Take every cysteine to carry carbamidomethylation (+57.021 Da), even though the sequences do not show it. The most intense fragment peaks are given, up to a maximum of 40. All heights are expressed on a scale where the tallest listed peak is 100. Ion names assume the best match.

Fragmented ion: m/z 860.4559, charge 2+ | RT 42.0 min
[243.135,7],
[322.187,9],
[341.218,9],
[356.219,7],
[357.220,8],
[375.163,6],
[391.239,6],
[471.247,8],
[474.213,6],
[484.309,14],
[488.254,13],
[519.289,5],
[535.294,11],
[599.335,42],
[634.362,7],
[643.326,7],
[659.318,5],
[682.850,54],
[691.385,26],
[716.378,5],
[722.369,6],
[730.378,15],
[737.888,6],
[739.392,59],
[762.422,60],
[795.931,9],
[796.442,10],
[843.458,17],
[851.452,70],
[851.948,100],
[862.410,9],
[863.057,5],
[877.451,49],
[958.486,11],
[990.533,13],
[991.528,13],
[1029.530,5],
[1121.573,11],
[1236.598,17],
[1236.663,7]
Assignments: {"322.187": "y2+", "535.294": "y4+", "634.362": "y5+", "691.385": "y6+", "762.422": "y7+", "877.451": "y8+", "990.533": "y9+", "1121.573": "y10+", "1236.598": "y11+", "682.850": "y12++", "739.392": "y13++", "795.931": "y14++", "243.135": "b2+", "356.219": "b3+", "484.309": "b4+", "599.335": "b5+", "730.378": "b6+", "843.458": "b7+", "958.486": "b8+", "1029.530": "b9+", "851.452": "precursor-H2O++", "851.948": "precursor-NH3++", "488.254": "int IKDM", "991.528": "y9+ isotope"}
Candidate: EIIKDMIDAGVNVFR [99%]
Mods: none | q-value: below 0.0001 | Measured neutral mass: 1718.897 Da | Residues the ladder does not order: N12-V13, F14-R15

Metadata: The sample is from Flavobacterium sp. F52. Experimental condition: strain: DSM2064 (UW101); material: whole cells; medium: minimal A medium with xyloglucan. The sample was digested using trypsin. Recorded on Orbitrap Fusion.